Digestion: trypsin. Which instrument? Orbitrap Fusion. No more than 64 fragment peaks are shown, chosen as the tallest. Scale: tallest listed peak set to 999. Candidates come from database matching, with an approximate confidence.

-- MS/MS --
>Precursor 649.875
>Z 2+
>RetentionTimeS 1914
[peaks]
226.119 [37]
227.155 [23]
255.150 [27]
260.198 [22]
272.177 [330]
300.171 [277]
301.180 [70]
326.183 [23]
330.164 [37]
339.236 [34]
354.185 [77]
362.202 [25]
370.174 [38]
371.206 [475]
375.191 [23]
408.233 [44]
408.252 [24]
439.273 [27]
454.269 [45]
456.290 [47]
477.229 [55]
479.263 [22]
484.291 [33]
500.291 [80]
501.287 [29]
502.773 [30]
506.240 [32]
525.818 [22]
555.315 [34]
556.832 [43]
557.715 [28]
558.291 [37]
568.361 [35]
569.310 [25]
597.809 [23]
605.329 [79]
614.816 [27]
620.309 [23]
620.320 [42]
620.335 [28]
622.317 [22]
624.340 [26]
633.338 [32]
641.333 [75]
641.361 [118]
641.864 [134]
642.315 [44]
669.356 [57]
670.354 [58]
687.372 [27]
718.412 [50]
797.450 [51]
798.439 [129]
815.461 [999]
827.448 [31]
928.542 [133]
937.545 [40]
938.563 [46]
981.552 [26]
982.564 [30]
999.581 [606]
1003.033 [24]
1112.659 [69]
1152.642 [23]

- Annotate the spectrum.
  y3 +TNK (362.202), y4 +D (477.229), y5 +K (605.329), y6 +L (718.412), y7 +P (815.461), y7^2 (408.233), y8 +L (928.542), y9 +A (999.581), y9^2 (500.291), y10 +L (1112.659), y10^2 (556.832), b2 +WL (300.171), b3 +A (371.206), b4 +L (484.291), b8 (937.545), b10 +TN (1152.642), y7-18 (797.450), y7-17 (798.439), y9-17 (982.564), a2 (272.177), prec-17^2 (641.361), internal-PLK (339.236), internal-PLKDT (555.315), internal-PLKDTN (669.356), prec-17^2 iso1 (641.864)

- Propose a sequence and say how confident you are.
  WLALPLKDTNK
Conf.: high, 99%